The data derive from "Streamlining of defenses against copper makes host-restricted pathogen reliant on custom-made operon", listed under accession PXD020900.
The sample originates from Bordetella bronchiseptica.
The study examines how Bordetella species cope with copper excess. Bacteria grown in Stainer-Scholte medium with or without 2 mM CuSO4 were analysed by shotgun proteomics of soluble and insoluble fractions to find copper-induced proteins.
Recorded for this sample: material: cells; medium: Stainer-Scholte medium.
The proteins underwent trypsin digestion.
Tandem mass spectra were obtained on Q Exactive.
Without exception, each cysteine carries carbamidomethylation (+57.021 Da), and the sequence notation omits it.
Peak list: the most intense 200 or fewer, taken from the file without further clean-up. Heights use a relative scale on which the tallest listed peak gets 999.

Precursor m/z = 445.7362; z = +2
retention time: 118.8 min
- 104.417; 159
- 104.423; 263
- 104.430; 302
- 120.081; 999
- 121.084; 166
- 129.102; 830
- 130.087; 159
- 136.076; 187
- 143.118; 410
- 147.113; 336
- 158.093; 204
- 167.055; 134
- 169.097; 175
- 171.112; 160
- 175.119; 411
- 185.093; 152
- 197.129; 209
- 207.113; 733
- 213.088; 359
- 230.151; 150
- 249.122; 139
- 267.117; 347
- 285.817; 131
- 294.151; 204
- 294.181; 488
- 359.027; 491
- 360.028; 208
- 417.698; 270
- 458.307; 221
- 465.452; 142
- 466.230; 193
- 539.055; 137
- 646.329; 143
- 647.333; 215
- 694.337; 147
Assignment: VPDIGDFK (98%)
Mass error: +3.7 ppm
Share of listed intensity explained: 35%
Bond coverage: 4 of 7
Neutral mass: 889.458 Da
Order not fixed by the main ion series: V1-P2, D3-I4, G5-D6
Peaks accounted for:
147.113	y(1)
294.181	y(2)
466.230	y(4)
694.337	y(6)
197.129	b(2)
129.102	y(1)-H2O
130.087	y(1)-NH3
120.081	immonium F
121.084	immonium F iso1